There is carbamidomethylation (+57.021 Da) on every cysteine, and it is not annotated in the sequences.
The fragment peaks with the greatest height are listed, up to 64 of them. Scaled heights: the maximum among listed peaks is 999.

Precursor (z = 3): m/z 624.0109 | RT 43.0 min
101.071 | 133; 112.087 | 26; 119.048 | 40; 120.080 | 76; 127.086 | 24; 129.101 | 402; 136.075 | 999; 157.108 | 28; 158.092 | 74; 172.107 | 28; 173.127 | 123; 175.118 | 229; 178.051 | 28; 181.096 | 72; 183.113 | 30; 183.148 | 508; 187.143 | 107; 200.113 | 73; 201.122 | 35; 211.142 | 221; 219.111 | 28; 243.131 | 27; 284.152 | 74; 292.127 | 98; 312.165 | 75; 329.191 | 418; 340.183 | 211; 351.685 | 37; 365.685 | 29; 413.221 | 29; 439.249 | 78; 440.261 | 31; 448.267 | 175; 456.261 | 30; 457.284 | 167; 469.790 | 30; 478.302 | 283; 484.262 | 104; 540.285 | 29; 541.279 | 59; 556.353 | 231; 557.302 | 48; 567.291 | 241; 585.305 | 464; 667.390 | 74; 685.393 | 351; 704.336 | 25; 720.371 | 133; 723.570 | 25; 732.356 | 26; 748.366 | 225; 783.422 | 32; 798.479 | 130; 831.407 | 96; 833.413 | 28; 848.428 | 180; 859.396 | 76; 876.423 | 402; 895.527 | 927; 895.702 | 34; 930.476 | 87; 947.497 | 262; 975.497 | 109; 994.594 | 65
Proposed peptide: (carb)-RVGGATYQVPIEVKPGR
Certainty: 85%
Molecular formula: C82H136N26O24
Calculated mass: 1869.0221 Da
Share of listed intensity explained: 80%
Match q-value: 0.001
Organism: Streptomyces coelicolor
Measured neutral mass: 1869.011 Da
What each peak is:
ion	m/z
y1	175.118
y3	329.191
y4	457.284
y5	556.353
y6	685.393
y7	798.479
y8	895.527
y8++	448.267
y9	994.594
b1	200.113
b4	413.221
b5	484.262
b6	585.305
b7	748.366
b8	876.423
b9	975.497
y1-H2O	157.108
y1-NH3	158.092
y3-NH3	312.165
y4-NH3	440.261
b6-H2O	567.291
b6-H2O++	284.152
b7-H2O++	365.685
b8-NH3	859.396
a5	456.261
a7	720.371
a8	848.428
a9	947.497
int PI-CO	183.148
int PI	211.142
int IE	243.131
int YQ	292.127
int PIE	340.183
int VPIE	439.249
Q immonium	101.071
R-NH3 immonium	112.087
Y immonium	136.075

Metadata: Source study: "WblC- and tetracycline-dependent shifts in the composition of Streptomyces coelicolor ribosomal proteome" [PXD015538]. Sample origin: Streptomyces coelicolor A3(2). Sample details: strain: A3(2); material: 70S ribosome fraction; genotype: wild type; treatment: untreated. Proteolysis was carried out with trypsin. Peptides were fragmented with HCD and the spectra were recorded on Q Exactive.